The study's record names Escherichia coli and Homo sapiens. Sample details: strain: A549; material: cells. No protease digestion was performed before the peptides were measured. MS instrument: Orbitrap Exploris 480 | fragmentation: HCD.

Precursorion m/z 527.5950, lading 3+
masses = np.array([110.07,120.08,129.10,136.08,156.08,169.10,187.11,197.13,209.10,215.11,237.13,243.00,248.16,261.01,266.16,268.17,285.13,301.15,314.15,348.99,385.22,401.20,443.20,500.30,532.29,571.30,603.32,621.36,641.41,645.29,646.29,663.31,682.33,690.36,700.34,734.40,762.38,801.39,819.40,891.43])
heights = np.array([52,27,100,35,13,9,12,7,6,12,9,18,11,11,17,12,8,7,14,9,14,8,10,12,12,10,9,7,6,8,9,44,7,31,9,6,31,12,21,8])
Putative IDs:
- KYQEGGVESAFHKT - 99%
Mods: none
Precursor mass error: +0.1 ppm
Share of listed intensity explained: 55%
Backbone bonds with an ion: 7 of 13
Protein: Macrophage-capping protein (CAPG, P40121)
Residues: 115-128
Fragment matches:
immonium H 110.07
b(6) 663.31
immonium Y 136.08
b(7) 762.38
y(6) 690.36
immonium F 120.08
y(7) 819.40
int HK 266.16
y(3) 385.22
y(4) 532.29
y(7)-18 801.39
y(2) 248.16
int SAFH 443.20
y(5) 603.32
b(6)-17 646.29
y(7)-18(2+) 401.20
b(6)-18 645.29
b(8) 891.43
int FH 285.13